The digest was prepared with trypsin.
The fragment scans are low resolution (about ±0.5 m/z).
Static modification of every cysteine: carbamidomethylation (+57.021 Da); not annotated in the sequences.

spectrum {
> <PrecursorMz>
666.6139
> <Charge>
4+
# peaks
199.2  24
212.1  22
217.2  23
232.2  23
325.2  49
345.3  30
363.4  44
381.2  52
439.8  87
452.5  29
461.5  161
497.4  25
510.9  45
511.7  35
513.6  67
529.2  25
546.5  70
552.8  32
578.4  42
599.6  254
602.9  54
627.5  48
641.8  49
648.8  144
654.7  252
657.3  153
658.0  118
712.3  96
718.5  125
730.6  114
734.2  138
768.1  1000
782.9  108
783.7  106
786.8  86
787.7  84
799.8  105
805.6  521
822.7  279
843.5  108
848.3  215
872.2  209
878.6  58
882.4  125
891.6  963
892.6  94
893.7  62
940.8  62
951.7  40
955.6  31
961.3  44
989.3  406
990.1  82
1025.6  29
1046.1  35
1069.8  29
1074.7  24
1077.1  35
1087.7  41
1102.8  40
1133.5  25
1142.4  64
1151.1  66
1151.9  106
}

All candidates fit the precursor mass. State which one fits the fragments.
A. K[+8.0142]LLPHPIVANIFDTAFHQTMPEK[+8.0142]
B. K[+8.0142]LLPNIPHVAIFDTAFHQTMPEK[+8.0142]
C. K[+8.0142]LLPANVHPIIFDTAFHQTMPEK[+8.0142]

Option: B; peptide: K[+8.0142]LLPNIPHVAIFDTAFHQTMPEK[+8.0142]. Matched fragment ions of the b and y series: 23 for A, 29 for B and 23 for C.

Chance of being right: 99%
Matched peaks:
381.2  y3
439.8  y7^2
1025.6  y8
599.6  y10^2
657.3  y11^2
730.6  y12^2
786.8  y13^2
822.7  y14^2
872.2  y15^2
940.8  y16^2
989.3  y17^2
1102.8  y19^2
1151.1  y20^2
768.1  y20^3
805.6  y21^3
843.5  y22^3
363.4  b3
461.5  b8^2
510.9  b9^2
602.9  b11^2
734.2  b13^2
232.2  b2-H2O
345.3  b3-H2O
1074.7  b10-NH3